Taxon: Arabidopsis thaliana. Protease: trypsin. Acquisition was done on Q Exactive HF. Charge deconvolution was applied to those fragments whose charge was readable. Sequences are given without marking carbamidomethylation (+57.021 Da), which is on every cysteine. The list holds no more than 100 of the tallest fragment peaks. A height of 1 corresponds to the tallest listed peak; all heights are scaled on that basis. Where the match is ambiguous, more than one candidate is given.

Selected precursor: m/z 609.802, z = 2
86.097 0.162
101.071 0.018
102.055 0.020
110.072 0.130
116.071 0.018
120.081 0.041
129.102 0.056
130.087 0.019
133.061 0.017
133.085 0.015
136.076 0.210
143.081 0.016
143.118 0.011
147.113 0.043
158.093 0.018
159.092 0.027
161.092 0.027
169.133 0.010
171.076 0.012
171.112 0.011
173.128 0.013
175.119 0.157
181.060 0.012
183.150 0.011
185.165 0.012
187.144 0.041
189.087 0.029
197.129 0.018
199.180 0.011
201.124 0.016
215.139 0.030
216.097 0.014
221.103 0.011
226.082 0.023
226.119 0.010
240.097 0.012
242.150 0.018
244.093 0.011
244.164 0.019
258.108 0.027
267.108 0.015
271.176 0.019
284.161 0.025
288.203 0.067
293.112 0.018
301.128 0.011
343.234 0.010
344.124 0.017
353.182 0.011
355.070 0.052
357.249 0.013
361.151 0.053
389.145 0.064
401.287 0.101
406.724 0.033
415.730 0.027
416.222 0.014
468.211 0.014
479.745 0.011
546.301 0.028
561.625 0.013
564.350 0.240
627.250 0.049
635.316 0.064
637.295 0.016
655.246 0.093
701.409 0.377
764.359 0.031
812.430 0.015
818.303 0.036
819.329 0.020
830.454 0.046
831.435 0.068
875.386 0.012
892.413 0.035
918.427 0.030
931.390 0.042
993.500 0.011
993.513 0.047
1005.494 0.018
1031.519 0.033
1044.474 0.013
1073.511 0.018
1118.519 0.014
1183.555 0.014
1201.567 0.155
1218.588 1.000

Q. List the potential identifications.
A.
1. (pyro)-QNYEHYILR 90%

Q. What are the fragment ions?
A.
m/z 1218.588: precursor
m/z 701.409: y5
m/z 564.350: y4
m/z 136.076: imm(Y)
m/z 86.097: imm(L/I)
m/z 175.119: y1
m/z 110.072: imm(H)
m/z 401.287: y3
m/z 655.246: b5
m/z 288.203: y2
m/z 389.145: b3
m/z 361.151: a3
m/z 627.250: a5
m/z 993.513: y7
m/z 830.454: y6
m/z 931.390: b7
m/z 818.303: b6
m/z 406.724: y6-H2O^2
m/z 415.730: y6^2
m/z 226.082: b2
m/z 102.055: imm(E)
m/z 271.176: y2-NH3
m/z 101.071: imm(Q)
m/z 293.112: YE internal
m/z 158.093: y1-NH3
m/z 267.108: EH internal
m/z 1044.474: b8
m/z 301.128: HY internal

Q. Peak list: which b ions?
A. b2, b3, b5, b6, b7 and b8.

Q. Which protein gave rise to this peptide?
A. Protein CHROMATIN REMODELING 24 (CHR24, Q8W103), residues 574 to 582 (not unique: other genes encoding it, 4).